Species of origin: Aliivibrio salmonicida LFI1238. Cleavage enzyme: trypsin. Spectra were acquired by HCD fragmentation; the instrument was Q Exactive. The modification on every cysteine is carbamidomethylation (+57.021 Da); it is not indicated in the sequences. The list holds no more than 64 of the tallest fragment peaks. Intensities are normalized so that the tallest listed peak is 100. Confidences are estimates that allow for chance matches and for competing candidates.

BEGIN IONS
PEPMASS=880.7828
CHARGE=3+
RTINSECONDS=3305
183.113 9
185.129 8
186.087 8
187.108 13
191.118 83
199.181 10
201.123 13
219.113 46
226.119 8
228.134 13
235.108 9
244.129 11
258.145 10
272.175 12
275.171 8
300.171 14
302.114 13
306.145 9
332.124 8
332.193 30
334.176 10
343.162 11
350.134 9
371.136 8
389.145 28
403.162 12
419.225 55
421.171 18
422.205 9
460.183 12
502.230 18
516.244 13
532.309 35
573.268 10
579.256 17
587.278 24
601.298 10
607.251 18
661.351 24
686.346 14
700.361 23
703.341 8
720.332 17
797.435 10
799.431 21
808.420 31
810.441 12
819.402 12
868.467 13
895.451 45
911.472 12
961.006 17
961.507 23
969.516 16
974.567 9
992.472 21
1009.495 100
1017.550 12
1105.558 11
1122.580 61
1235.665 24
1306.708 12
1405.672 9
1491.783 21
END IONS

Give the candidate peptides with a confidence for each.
{"AFSDWLVSDKGQALINSFELSGQK": 0.99}

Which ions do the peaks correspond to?
1009.495 -> y(9), 191.118 -> a(2), 1122.580 -> y(10), 419.225 -> y(4), 219.113 -> b(2), 895.451 -> y(8), 532.309 -> y(5), 808.420 -> y(7), 332.193 -> y(3), 389.145 -> int(SDW), 661.351 -> y(6), 1235.665 -> y(11), 961.507 -> y(18)^2 isotope, 1491.783 -> y(14), 992.472 -> y(9)-17, 421.171 -> b(4), 607.251 -> b(5), 502.230 -> int(SDWL), 720.332 -> b(6), 579.256 -> a(5), 961.006 -> y(18)^2, 300.171 -> int(WL), 187.108 -> int(VS), 201.123 -> int(LS), 302.114 -> int(DW), 228.134 -> int(IN), 272.175 -> int(WL-28), 911.472 -> y(17)^2, 1017.550 -> y(19)^2, 819.402 -> b(7), 1306.708 -> y(12), 810.441 -> y(15)^2, 403.162 -> b(4)-18, 1105.558 -> y(10)-17, 244.129 -> int(DK), 258.145 -> y(2)-17, 235.108 -> int(FS), 183.113 -> int(LS-18), 350.134 -> int(FSD), 306.145 -> b(3), 1405.672 -> b(13), 186.087 -> int(GQ), 703.341 -> b(13)^2, 185.129 -> int(AL), 275.171 -> y(2), 332.124 -> int(FSD-18), 371.136 -> int(SDW-18)

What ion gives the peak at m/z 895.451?
The peak at m/z 895.451 comes from y(8), that is, the last 8 residues (SFELSGQK), charge 1+.

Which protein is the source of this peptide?
Extracellular tungstate binding protein (tupA, B6EKR3), residues 243 to 266.

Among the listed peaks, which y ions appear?
y2, y3, y4, y5, y6, y7, y8, y9, y10, y11, y12, y14, y15, y17, y18 and y19.

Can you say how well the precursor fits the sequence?
The expected m/z is 880.7817, making the error +1.3 ppm.